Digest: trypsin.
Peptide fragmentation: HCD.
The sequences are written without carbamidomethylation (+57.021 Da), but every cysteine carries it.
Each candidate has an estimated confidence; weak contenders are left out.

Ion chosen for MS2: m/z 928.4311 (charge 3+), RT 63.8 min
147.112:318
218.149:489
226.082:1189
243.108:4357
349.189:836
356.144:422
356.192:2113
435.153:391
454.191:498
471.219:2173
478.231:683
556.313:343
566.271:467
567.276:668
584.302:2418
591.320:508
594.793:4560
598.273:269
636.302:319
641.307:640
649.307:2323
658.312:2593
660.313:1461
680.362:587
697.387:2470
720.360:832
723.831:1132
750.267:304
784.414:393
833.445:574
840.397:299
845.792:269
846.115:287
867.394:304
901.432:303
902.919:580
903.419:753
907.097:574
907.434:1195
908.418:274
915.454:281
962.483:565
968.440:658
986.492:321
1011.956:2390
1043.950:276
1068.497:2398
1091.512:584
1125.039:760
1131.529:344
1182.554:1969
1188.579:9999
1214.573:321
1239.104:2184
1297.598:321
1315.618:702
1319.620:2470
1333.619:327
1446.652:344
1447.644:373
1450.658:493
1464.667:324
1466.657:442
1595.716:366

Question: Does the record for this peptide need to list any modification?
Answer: Yes, it carries oxidation on M8.

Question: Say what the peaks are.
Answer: y1 (147.11) | y2 (218.15) | y3 (349.19) | y4 (478.23) | y5 (591.32) | y6 (720.36) | y7 (833.45) | y8 (962.48) | y10 (1188.58) | y10^2 (594.79) | y11 (1319.62) | y11^2 (660.31) | y12 (1450.66) | y18^2 (1043.95) | b2 (243.11) | b3 (356.19) | b4 (471.22) | b5 (584.30) | b6 (697.39) | b7 (784.41) | b10 (1131.53) | b12 (1333.62) | b13 (1464.67) | b14 (1595.72) | y18-CH4SO^2 (1011.96) | b2-NH3 (226.08) | b4-NH3 (454.19) | b5-NH3 (567.28) | b6-NH3 (680.36) | b12-H2O (1315.62) | b13-H2O (1446.65) | b13-NH3 (1447.64) | precursor-CH4SO^3 (907.10) | internal PEE (356.14) | internal SM[Oxidation]AE (435.15) | internal PEEIE (598.27) | precursor-CH4SO^3 iso1 (907.43)

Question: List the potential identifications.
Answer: NQLDIISM[Oxidation]AETTMMPEEIELEMAK - 0.99

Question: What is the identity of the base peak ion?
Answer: m/z 1188.579, ion y10, the last 10 residues (PEEIELEMAK), charge 1+.

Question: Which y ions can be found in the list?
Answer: y1, y2, y3, y4, y5, y6, y7, y8, y10, y11, y12 and y18.